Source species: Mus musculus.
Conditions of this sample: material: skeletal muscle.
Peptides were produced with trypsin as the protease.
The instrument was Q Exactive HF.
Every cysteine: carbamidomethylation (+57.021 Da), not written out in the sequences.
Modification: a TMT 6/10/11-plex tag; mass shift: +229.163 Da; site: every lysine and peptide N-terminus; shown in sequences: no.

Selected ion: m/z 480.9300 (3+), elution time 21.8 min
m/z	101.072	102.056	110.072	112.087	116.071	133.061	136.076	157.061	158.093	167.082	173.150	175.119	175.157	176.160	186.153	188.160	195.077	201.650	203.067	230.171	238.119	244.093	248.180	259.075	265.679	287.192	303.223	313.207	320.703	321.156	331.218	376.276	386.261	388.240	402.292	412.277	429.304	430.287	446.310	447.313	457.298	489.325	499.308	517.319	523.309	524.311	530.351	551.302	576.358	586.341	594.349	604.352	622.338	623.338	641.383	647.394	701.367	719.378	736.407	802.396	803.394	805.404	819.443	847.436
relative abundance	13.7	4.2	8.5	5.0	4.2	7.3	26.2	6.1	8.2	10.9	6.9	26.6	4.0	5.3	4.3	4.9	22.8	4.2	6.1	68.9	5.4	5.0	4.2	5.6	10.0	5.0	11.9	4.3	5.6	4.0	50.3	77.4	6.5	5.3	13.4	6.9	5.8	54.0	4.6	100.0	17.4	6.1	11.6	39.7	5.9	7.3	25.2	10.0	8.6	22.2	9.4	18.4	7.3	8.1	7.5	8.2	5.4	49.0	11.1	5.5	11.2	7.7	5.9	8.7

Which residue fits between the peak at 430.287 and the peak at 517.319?
With a residue mass of 87.032, serine (S) matches the gap of 87.032.

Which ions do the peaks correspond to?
{"y2+": 447.313, "y1+": 376.276, "whole tag": 230.171, "b2+": 430.287, "b1+": 331.218, "b5+": 719.378, "b3+": 517.319, "y3-CH4SO+": 530.351, "b4-H2O+": 586.341, "b4+": 604.352, "imm. Q": 101.072, "a2+": 402.292, "a1+": 303.223, "b3-H2O+": 499.308, "y3+": 594.349, "b6+": 847.436, "a4+": 576.358, "b2-H2O+": 412.277, "int. SD": 203.067, "a3+": 489.325, "a6+": 819.443, "y2-H2O+": 429.304, "b5-H2O+": 701.367, "int. DQ": 244.093}

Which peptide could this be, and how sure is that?
TVSSDQM[+15.9949]AK (prob. 99%)

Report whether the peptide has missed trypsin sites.
Missed sites: 0.